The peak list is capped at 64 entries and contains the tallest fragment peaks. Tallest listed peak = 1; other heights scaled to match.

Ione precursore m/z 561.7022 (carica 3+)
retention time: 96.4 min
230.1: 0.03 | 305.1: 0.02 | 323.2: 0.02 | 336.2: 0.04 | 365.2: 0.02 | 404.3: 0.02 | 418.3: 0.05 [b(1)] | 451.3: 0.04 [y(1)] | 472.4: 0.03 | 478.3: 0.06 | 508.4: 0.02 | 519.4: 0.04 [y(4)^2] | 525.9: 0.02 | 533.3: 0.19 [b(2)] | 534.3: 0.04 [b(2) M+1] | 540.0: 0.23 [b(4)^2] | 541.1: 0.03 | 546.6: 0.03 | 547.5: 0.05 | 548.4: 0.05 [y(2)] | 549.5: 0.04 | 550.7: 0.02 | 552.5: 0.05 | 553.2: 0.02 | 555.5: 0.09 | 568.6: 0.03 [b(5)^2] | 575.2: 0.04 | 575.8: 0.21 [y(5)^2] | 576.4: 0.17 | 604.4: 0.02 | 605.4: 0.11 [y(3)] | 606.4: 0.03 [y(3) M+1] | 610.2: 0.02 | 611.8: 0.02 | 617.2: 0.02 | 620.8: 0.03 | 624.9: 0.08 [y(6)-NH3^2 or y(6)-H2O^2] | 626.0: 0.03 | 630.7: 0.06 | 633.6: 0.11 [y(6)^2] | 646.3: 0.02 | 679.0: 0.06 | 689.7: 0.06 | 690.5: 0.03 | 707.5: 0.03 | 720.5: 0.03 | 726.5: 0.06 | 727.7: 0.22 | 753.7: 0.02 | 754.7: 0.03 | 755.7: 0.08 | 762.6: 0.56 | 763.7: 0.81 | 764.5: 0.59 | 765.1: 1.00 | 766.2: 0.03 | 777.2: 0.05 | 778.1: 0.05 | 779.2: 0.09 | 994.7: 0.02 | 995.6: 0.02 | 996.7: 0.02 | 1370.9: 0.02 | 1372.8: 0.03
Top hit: (tmtpro)-LDLK(tmtpro)GPK(tmtpro) (confidence 0.35) or (tmtpro)-IDIK(tmtpro)GPK(tmtpro) (confidence 0.30) or (tmtpro)-LDIK(tmtpro)GPK(tmtpro) (confidence 0.30)
The I/L forms fit the peaks equally well.
Measured neutral mass: 1682.085 Da

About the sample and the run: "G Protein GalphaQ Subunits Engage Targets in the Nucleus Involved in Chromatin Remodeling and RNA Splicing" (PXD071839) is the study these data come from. In terms of species, the sample is from Homo sapiens. Cleaved with trypsin. Tandem mass spectra were obtained on Orbitrap Fusion by means of CID fragmentation. Fragment m/z values are accurate only to about 0.5.